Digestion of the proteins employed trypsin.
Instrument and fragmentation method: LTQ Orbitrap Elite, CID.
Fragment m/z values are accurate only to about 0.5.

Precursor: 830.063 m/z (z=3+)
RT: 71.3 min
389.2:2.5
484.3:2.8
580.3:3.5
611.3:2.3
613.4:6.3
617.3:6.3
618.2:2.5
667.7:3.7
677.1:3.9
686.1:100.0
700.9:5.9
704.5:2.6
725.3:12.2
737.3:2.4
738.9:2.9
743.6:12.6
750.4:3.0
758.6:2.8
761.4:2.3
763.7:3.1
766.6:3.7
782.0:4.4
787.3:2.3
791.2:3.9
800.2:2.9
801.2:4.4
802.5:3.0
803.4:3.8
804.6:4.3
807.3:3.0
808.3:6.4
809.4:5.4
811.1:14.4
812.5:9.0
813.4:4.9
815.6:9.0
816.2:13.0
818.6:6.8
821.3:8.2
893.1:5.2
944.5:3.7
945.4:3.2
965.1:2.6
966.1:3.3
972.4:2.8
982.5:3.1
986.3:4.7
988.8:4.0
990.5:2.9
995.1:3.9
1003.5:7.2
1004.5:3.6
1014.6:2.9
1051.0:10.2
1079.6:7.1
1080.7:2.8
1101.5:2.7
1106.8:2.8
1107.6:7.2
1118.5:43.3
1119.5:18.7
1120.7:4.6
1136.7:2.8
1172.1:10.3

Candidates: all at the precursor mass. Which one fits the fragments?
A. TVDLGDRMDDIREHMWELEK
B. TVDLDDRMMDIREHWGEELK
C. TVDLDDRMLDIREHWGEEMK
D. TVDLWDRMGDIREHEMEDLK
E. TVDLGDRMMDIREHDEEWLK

A
b and y ions matched in the spectrum: 15 for A, 5 for B, 2 for C, 0 for D and 5 for E.

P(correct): 99%
Interpreted peaks: 389.2 is y3 | 704.5 is y5 | 972.4 is y7 | 1101.5 is y8 | 686.1 is y10++ | 743.6 is y11++ | 944.5 is y14++ | 725.3 is y17+++ | 1003.5 is b9 | 1118.5 is b10 | 1051.0 is b17++ | 1004.5 is b9 isotope | 1119.5 is b10 isotope